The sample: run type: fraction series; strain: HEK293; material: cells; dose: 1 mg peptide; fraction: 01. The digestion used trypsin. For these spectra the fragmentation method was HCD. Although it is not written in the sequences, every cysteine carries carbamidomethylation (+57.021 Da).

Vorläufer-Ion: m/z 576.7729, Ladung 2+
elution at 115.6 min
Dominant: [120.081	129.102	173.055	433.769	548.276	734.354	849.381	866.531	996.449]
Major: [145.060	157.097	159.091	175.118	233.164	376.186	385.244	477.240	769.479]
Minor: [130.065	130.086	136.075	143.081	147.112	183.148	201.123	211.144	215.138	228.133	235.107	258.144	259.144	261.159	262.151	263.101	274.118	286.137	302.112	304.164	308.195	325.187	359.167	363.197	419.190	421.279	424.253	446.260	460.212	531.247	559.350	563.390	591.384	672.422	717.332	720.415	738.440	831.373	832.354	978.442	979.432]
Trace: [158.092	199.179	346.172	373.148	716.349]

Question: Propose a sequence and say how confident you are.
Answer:
  [+43.0058]-LFDWANTSR [0.99]

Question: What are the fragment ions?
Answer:
m/z 734.354: y6
m/z 849.381: y7
m/z 548.276: y5
m/z 129.102: a1
m/z 120.081: immonium F
m/z 996.449: y8
m/z 157.097: b1
m/z 477.240: y4
m/z 159.091: immonium W
m/z 175.118: y1
m/z 363.197: y3
m/z 460.212: y4-NH3
m/z 419.190: b3
m/z 832.354: y7-NH3
m/z 304.164: b2
m/z 531.247: y5-NH3
m/z 717.332: y6-NH3
m/z 262.151: y2
m/z 302.112: int DW
m/z 359.167: y6-NH3++
m/z 274.118: int DW-CO
m/z 263.101: int FD
m/z 831.373: y7-H2O
m/z 235.107: int FD-CO
m/z 373.148: int DWA
m/z 158.092: y1-NH3
m/z 716.349: y6-H2O
m/z 346.172: y3-NH3

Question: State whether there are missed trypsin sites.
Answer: The peptide contains none.